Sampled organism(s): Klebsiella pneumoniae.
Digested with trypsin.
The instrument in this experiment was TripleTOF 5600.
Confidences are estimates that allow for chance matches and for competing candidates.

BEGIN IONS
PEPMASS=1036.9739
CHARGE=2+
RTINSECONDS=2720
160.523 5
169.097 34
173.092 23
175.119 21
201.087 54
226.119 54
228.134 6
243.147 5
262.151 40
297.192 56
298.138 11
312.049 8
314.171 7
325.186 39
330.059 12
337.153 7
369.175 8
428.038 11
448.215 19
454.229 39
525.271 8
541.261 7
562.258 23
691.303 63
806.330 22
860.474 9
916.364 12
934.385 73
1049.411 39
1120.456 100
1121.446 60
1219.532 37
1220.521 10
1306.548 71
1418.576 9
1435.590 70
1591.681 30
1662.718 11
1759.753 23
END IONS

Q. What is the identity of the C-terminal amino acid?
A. Arginine (R)

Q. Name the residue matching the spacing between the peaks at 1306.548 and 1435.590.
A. A difference of 129.042 is observed; it matches glutamate (E), residue mass 129.043.

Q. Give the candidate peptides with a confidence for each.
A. AELPAGVESVADQDENGESR - 99%

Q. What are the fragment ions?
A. 169.097 int PA, 173.092 a2, 175.119 y1, 201.087 b2, 226.119 int PAG, 228.134 int AGV, 262.151 y2, 314.171 b3, 325.186 int PAGV, 448.215 y4, 454.229 int PAGVE, 541.261 int PAGVES, 562.258 y5, 691.303 y6, 806.330 y7, 934.385 y8, 1049.411 y9, 1120.456 y10, 1306.548 y12, 1418.576 y13-NH3, 1435.590 y13, 1591.681 y15, 1662.718 y16

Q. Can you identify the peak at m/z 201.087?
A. mz=201.087; ion=b2; description=the first 2 residues (AE), charge 1+